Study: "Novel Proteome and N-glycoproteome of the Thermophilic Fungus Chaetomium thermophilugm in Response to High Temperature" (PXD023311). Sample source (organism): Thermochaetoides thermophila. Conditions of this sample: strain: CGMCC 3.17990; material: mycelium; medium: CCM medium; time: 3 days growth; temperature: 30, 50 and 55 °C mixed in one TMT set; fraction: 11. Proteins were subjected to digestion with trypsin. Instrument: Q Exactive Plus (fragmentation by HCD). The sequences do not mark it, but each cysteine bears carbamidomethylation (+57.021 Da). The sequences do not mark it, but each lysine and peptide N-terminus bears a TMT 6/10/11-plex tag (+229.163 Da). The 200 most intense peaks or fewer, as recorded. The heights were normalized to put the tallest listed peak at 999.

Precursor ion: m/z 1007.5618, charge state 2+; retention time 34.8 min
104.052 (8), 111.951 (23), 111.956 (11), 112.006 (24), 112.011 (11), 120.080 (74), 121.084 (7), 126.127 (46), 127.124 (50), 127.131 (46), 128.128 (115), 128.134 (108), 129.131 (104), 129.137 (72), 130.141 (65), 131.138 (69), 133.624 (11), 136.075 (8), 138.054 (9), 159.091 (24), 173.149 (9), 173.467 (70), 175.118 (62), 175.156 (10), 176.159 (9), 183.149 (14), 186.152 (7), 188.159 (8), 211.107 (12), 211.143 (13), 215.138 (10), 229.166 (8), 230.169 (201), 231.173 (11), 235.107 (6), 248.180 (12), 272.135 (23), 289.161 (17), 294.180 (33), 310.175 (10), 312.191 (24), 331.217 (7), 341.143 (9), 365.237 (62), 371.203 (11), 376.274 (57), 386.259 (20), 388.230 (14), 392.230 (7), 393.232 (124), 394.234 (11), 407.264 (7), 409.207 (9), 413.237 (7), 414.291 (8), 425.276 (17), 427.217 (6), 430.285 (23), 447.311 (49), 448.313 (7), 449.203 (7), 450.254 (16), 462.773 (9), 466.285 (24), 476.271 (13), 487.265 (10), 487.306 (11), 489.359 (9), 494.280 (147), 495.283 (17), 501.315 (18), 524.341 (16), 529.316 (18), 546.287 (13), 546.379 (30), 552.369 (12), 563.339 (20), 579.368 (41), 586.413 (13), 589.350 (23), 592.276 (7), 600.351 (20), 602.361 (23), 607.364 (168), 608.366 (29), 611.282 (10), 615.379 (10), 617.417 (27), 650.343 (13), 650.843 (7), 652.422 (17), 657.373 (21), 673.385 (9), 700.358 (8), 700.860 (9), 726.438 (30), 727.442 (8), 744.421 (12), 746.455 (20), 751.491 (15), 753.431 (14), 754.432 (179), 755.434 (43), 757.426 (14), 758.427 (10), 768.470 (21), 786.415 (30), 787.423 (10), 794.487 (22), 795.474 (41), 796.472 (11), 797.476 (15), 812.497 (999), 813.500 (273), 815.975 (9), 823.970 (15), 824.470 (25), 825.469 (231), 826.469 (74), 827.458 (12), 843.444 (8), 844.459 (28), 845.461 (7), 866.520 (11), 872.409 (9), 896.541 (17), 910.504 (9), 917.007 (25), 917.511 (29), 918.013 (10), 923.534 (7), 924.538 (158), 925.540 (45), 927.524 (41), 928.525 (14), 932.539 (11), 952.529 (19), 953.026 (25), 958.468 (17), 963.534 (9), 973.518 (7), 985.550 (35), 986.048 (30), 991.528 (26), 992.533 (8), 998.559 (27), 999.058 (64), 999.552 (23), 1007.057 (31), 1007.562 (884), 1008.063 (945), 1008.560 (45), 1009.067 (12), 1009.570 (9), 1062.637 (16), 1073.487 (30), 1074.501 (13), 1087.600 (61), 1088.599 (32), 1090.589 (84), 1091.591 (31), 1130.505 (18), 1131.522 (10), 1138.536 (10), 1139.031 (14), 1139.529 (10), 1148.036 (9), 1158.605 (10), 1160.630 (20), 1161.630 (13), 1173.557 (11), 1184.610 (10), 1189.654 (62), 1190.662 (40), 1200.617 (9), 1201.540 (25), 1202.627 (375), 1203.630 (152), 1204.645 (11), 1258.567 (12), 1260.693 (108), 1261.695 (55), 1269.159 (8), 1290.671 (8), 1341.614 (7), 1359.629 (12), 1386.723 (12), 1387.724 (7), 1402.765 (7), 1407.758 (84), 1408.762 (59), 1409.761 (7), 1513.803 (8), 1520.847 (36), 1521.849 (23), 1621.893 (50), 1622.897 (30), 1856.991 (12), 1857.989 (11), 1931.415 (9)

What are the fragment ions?
y(1) +R 175.118; y(2) +N 289.161; y(3) +V 388.230; y(4) +L 501.315; y(5) +T 602.361; y(7) +PI 812.497; y(8) +D 927.524; y(9) +Y 1090.589; y(10) +V 1189.654; y(11) +A 1260.693; y(12) +F 1407.758; y(13) +L 1520.847; y(14) +T 1621.893; b(1) +Y 393.232; b(2) +T 494.280; b(3) +L 607.364; b(4) +F 754.432; b(5) +A 825.469; b(6) +V 924.538; b(7) +Y 1087.600; b(8) +D 1202.627; b(11) +PIT 1513.803; y(2)-NH3 272.135; y(3)-NH3 371.203; y(7)-H2O 794.487; y(7)-NH3 795.474; y(8)-NH3 910.504; b(2)-H2O 476.271; b(3)-H2O 589.350; b(8)-H2O 1184.610; a(1) 365.237; a(2) 466.285; a(3) 579.368; a(4) 726.438; a(5) 797.476; a(6) 896.541; p-H2O++ 998.559; p-NH3++ 999.058; p++ 1007.562; internal PI-CO 183.149; internal PI 211.143; internal TL 215.138; internal PIT-H2O 294.180; internal PIT 312.191; internal PITL 425.276; internal DPIT 427.217; internal AVYD 449.203; internal PITLV 524.341; imm. F 120.080; imm. Y 136.075; tag ion 230.169; reporter 126.127; reporter 127.124; reporter 127.131; reporter 128.128; reporter 128.134; reporter 129.131; reporter 129.137; reporter 130.141; reporter 131.138; imm. F 13C 121.084; tag ion 13C 231.173; b(1) 13C 394.234; b(2) 13C 495.283; b(3) 13C 608.366; a(4) 13C 727.442; b(4) 13C 755.434; y(7)-NH3 13C 796.472; y(7) 13C 813.500; b(5) 13C 826.469; b(6) 13C 925.540; y(8) 13C 928.525; p-NH3++ 13C 999.552; p++ 13C 1008.063; p++ 13C2 1008.560; p++ 13C3 1009.067; b(7) 13C 1088.599; y(9) 13C 1091.591; y(10) 13C 1190.662; b(8) 13C 1203.630; y(11) 13C 1261.695; y(12) 13C 1408.762; y(12) 13C2 1409.761; y(13) 13C 1521.849; y(14) 13C 1622.897

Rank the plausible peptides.
  YTLFAVYDPITLVNR (near certain)

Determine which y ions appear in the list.
y1, y2, y3, y4, y5, y7, y8, y9, y10, y11, y12, y13 and y14.

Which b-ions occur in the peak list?
b1, b2, b3, b4, b5, b6, b7, b8 and b11.